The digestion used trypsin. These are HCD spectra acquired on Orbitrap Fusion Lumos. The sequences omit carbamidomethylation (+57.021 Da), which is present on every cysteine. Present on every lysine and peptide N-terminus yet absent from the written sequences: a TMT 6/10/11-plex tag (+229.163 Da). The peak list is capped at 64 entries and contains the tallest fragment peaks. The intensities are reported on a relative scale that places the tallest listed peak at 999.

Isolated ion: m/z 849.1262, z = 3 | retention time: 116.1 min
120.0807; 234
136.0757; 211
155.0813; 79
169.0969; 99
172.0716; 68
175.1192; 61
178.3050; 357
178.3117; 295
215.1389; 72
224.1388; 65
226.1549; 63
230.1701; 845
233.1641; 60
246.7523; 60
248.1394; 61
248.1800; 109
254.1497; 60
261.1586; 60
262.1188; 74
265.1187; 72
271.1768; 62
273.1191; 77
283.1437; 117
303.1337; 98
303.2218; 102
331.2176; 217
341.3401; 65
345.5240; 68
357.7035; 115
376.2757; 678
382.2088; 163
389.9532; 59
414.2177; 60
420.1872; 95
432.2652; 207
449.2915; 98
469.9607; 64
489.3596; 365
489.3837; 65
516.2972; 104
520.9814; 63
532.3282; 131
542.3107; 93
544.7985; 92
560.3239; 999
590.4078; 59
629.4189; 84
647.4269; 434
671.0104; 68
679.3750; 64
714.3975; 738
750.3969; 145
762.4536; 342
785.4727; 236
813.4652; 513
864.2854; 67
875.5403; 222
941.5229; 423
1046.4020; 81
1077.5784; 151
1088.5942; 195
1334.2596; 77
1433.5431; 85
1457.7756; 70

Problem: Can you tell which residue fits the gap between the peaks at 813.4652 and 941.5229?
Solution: They sit 128.0577 apart, and that matches glutamine (Q) (residue mass 128.0586).

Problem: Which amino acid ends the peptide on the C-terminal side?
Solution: Lysine, symbol K.

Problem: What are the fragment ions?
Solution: 376.2757 y1 +K, 489.3596 y2 +L, 590.4078 y3 +T, 647.4269 y4 +G, 762.4536 y5 +D, 875.5403 y6 +L, 1457.7756 y11, 331.2176 b1 +T, 432.2652 b2 +T, 560.3239 b3 +Q, 714.3975 b5 +PG, 813.4652 b6 +V, 941.5229 b7 +Q, 1088.5942 b8 +F, 629.4189 y4-H2O, 542.3107 b3-H2O, 303.2218 a1, 532.3282 a3, 785.4727 a6, 155.0813 int. PG, 172.0716 int. GN, 215.1389 int. TL, 233.1641 int. FL-CO, 254.1497 int. PGV, 261.1586 int. FL, 262.1188 int. NF, 265.1187 int. YT, 273.1191 int. TGN, 382.2088 int. QPGV, 420.1872 int. TGNF, 120.0807 F immonium, 136.0757 Y immonium, 230.1701 intact tag

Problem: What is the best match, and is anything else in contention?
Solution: TTQPGVQFYTGNFLDGTLK [99%]

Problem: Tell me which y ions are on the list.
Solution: y1, y2, y3, y4, y5, y6 and y11.

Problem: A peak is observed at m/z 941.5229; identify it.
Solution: The signal at m/z 941.5229 is annotated b7: the first 7 residues (TTQPGVQ), charge 1+.